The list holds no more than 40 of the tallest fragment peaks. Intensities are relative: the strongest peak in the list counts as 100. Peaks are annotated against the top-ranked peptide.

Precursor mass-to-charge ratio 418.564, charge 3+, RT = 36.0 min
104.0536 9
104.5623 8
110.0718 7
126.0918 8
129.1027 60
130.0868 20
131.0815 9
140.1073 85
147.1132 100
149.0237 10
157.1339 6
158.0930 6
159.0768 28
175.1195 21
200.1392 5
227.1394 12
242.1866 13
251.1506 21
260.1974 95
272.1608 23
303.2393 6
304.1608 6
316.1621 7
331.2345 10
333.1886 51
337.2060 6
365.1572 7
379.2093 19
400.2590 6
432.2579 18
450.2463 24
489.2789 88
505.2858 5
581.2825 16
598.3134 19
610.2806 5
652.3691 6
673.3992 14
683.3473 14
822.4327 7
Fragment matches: 175.1195 -> y1 +R; 333.1886 -> y3 +GT; 432.2579 -> y4 +V; 489.2789 -> y5 +G; 673.3992 -> y6 +K[Propionyl]; 337.2060 -> y6++; 251.1506 -> b2 +LH; 379.2093 -> b3 +Q; 450.2463 -> b4 +A; 581.2825 -> b5 +M; 822.4327 -> b7 +K[Propionyl]G; 158.0930 -> y1-NH3; 316.1621 -> y3-NH3; 104.0536 -> imm. M; 110.0718 -> imm. H
Best candidate: LHQAMK[Propionyl]GVGTR [90%]
Modifications: propionylation on K6; Molecular formula: C53H92N18O15S; Theoretical neutral mass: 1252.6710 Da; Bonds covered: 8 of 10; Species: Homo sapiens; Residues whose order the peaks leave open: L1-H2, G9-T10

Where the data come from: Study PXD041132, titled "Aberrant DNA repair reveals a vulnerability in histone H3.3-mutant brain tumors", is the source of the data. The origin of the sample is Homo sapiens. Sample conditions: strain: U2OS; material: cells (histone gel bands from total extract). The protease used was trypsin. Instrument used: Q Exactive HF. Fragmentation used: HCD.